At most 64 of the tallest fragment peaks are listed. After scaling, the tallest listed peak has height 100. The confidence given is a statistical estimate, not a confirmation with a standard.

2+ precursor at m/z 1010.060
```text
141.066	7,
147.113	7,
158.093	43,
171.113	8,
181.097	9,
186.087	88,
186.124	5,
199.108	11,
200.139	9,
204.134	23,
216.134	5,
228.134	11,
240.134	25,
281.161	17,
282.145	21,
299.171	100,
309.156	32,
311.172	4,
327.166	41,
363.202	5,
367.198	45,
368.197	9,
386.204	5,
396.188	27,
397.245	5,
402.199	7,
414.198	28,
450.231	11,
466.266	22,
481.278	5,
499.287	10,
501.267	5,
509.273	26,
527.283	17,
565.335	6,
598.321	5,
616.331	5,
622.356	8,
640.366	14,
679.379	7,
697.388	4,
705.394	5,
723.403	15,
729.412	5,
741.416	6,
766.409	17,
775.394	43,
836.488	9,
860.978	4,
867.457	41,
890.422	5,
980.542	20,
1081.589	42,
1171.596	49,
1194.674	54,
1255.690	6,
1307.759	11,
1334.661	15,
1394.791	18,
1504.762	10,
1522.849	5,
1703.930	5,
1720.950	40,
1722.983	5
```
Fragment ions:
* 147.11 = y1
* 204.13 = y2
* 367.20 = y3
* 466.27 = y4
* 565.34 = y5
* 679.38 = y6
* 766.41 = y7
* 867.46 = y8
* 980.54 = y9
* 1081.59 = y10
* 1194.67 = y11
* 1307.76 = y12
* 1394.79 = y13
* 1522.85 = y14
* 1720.95 = y16
* 860.98 = y16++
* 186.09 = b2
* 299.17 = b3
* 186.12 = y2-H2O
* 1703.93 = y16-NH3
* 281.16 = b3-H2O
* 282.15 = b3-NH3
* 158.09 = a2
* 171.11 = internal-PT-CO
* 181.10 = internal-PT-H2O
* 199.11 = internal-PT
* 309.16 = internal-PTQ-H2O
* 327.17 = internal-PTQ
* 402.20 = internal-TSNV
* 414.20 = internal-PTQS
* 527.28 = internal-PTQSI
* 640.37 = internal-PTQSIL
Matches:
* NAIPTQSILTITSNVVYGK (99%)
PTMs: none; Backbone bonds with an ion: 16 of 18; Source protein: Formate acetyltransferase (pflB, B6EH58); Organism: Aliivibrio salmonicida; Observed mass: 2018.105 Da
Probable second peptide in the scan: NIASMGLYPAIDPLDSTSR [z=2] - b2 228.13, b4 386.20, y4 450.23, y7 775.39, y8 890.42, y11 1171.60, y12 1334.66, y14 1504.76

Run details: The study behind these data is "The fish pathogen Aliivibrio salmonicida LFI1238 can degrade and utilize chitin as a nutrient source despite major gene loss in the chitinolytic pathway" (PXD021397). The sample was prepared from Aliivibrio salmonicida LFI1238. Sample conditions: strain: LFI1238; medium: minimal medium with 1% beta-chitin as sole carbon source; time: mid-exponential phase. Proteolysis: trypsin. Note that the data were acquired on Q Exactive with HCD fragmentation.